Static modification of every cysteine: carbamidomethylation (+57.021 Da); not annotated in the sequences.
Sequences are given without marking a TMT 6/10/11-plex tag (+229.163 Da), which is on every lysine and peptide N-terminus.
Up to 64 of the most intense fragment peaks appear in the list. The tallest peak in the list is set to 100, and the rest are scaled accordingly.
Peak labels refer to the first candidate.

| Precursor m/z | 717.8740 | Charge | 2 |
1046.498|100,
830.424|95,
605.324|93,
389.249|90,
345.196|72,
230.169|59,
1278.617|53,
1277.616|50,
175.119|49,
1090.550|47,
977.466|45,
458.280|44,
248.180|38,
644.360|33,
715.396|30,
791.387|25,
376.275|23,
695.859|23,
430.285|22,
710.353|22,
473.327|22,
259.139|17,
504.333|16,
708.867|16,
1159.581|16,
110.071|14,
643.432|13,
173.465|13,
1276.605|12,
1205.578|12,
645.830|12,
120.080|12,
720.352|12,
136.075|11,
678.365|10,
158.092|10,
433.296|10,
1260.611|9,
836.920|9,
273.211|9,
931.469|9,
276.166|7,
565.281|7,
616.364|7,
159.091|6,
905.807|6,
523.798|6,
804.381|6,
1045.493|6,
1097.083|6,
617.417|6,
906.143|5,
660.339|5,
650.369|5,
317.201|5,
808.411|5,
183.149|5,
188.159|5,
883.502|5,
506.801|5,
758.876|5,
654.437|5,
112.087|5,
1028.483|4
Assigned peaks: 175.119 -> y1; 276.166 -> y2; 389.249 -> y3; 605.324 -> y5; 720.352 -> y6; 791.387 -> y7; 977.466 -> y8; 1090.550 -> y9; 345.196 -> b1; 458.280 -> b2; 644.360 -> b3; 715.396 -> b4; 830.424 -> b5; 931.469 -> b6; 1046.498 -> b7; 1159.581 -> b8; 158.092 -> y1-NH3; 259.139 -> y2-NH3; 1028.483 -> b7-H2O; 317.201 -> a1; 430.285 -> a2; 616.364 -> a3; 708.867 -> prec-H2O++; 112.087 -> imm. R-NH3; 159.091 -> imm. W; 230.169 -> intact tag
Interpretation: DIWADTDLTR
Assignment confidence: near certain
Formula: C60[13C]4H100N15[15N]O21
Cleavages seen: 9 of 9
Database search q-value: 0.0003

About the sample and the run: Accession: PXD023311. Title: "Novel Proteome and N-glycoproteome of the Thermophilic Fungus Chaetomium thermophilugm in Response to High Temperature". Sampled organism(s): Thermochaetoides thermophila. Sample details: strain: CGMCC 3.17990; material: mycelium; medium: CCM medium; time: 3 days growth; temperature: 30, 50 and 55 °C mixed in one TMT set; fraction: 8. Protease for the digest: trypsin. MS2 spectra: HCD, acquired on Q Exactive Plus.